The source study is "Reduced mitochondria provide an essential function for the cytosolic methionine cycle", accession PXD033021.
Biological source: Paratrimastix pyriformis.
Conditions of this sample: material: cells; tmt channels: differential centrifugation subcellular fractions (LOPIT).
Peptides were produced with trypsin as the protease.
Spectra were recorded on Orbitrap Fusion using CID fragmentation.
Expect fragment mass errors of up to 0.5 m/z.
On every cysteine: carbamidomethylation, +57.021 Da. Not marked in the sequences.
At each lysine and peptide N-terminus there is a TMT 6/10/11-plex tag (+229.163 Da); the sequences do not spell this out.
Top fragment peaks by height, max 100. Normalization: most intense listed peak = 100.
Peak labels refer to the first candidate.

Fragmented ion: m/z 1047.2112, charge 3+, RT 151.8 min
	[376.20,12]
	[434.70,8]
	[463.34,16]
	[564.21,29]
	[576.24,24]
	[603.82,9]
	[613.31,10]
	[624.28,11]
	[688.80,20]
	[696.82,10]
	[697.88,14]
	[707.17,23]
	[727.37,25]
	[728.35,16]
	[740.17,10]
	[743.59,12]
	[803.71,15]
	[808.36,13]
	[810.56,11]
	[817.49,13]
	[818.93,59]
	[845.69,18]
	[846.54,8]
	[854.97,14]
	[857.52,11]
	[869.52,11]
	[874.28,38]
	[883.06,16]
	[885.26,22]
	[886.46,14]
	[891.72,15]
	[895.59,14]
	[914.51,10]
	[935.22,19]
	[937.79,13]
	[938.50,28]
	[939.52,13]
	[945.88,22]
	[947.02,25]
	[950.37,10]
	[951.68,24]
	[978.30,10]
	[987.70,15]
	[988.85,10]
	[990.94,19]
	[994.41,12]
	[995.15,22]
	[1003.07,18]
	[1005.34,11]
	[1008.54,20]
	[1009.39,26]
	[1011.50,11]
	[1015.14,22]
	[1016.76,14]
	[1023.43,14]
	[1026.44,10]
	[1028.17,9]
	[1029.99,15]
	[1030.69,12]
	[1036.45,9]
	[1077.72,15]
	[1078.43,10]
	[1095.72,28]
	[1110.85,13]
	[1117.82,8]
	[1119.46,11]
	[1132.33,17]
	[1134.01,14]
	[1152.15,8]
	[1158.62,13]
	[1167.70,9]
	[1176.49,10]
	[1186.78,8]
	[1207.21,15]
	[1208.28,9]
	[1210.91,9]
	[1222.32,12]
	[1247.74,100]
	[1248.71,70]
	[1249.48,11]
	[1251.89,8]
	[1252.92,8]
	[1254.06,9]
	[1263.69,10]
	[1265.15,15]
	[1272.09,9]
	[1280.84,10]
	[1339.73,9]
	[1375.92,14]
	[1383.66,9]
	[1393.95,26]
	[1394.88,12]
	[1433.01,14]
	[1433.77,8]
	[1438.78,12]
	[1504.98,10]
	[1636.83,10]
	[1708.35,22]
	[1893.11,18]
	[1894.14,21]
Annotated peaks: y_1+ (376.20), y_2+ (463.34), y_3+ (564.21), y_4+ (727.37), y_6+ (987.70), y_8+ (1247.74), y_15++ (994.41), b_4+ (576.24), b_5+ (707.17), b_6+ (808.36), b_7+ (895.59), b_8+ (1008.54), b_9+ (1095.72), b_14+ (1636.83), b_14++ (818.93), b_16++ (883.06), b_17+ (1893.11), b_17++ (947.02), b_21++ (1207.21), b_11-NH3+ (1263.69), y_5+ or y_13++ (874.28), y_9+ or y_23-H2O++ (1375.92), y_6+ isotope (988.85), y_8+ isotope (1248.71), b_17+ isotope (1894.14)
First choice: AAGFMTSLSGQLNEAGQPYLFYTSK [0.99]
Modifications: only the fixed ones
Molecular formula: C137[13C]8H221N31[15N]2O42S
Calculated monoisotopic mass: 3138.6102 Da
Explained intensity: 39%
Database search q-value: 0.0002